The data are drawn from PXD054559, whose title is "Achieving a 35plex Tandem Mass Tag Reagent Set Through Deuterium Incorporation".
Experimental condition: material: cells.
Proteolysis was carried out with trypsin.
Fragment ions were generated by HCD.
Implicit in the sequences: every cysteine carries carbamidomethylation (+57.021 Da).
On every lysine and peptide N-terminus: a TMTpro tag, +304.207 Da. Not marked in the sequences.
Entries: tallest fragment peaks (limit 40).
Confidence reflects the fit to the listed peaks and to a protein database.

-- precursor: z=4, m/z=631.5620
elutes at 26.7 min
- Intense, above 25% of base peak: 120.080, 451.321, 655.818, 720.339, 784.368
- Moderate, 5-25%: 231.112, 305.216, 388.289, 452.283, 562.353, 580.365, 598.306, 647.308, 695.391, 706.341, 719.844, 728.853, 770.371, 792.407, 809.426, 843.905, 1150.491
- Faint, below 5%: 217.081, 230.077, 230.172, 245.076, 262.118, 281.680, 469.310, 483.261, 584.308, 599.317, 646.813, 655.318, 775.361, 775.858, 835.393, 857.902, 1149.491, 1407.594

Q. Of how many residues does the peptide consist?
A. It has 15 residues.

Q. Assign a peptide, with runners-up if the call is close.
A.
1. FQNDRTEDEQFNDEK, 99%

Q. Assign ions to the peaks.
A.
m/z 120.080: immonium F
m/z 217.081: internal ED-CO
m/z 230.077: internal ND
m/z 245.076: internal ED
m/z 262.118: internal FN
m/z 281.680: y2-H2O++
m/z 305.216: tag ion
m/z 451.321: y1+
m/z 452.283: b1+
m/z 483.261: b5++
m/z 562.353: y2-H2O+
m/z 580.365: y2+
m/z 598.306: b7++
m/z 646.813: b8-H2O++
m/z 647.308: b8-NH3++
m/z 655.818: b8++
m/z 695.391: y3+
m/z 720.339: b9++
m/z 775.361: b10-H2O++
m/z 775.858: b10-NH3++
m/z 784.368: b10++
m/z 792.407: y4-NH3+
m/z 857.902: b11++

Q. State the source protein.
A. Calcium-binding protein 39 (CAB39, Q9Y376), residues 309 to 323.

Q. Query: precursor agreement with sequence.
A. +0.7 ppm, based on a calculated m/z of 631.5615.

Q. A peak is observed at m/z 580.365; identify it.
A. The signal at m/z 580.365 corresponds to y2+, namely the last 2 residues (EK), charge 1+.